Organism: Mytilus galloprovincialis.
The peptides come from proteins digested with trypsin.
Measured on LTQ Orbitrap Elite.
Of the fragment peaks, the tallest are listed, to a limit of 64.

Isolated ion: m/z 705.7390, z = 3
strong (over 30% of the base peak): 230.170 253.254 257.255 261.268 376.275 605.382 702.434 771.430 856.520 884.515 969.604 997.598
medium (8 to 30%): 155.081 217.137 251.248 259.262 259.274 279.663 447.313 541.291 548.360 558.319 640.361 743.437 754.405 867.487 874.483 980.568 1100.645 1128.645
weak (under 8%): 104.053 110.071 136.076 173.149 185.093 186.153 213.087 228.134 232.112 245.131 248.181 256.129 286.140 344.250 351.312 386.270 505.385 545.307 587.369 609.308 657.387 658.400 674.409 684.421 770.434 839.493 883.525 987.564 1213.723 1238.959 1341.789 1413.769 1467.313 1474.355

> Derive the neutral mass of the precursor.
2114.195 Da, calculated as (m/z − 1.00728) × 3.

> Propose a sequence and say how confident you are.
1. [+229.1629]-RGDVNLLMLGDPGTAK[+229.1629], probability 99%

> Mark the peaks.
376.275 → y1
447.313 → y2
548.360 → y3
605.382 → y4
702.434 → y5
874.483 → y7
987.564 → y8
386.270 → b1
558.319 → b3
279.663 → b3++
657.387 → b4
771.430 → b5
884.515 → b6
997.598 → b7
1128.645 → b8
1413.769 → b11
587.369 → y4-H2O
684.421 → y5-H2O
770.434 → y13-H2O++
541.291 → b3-NH3
640.361 → b4-NH3
754.405 → b5-NH3
867.487 → b6-NH3
980.568 → b7-NH3
743.437 → a5
856.520 → a6
969.604 → a7
1100.645 → a8
155.081 → int. PG
185.093 → int. DP-CO
213.087 → int. DP
217.137 → int. LM-CO
228.134 → int. NL
245.131 → int. LM
256.129 → int. PGT
286.140 → int. LGD
104.053 → M immonium
230.170 → cleaved tag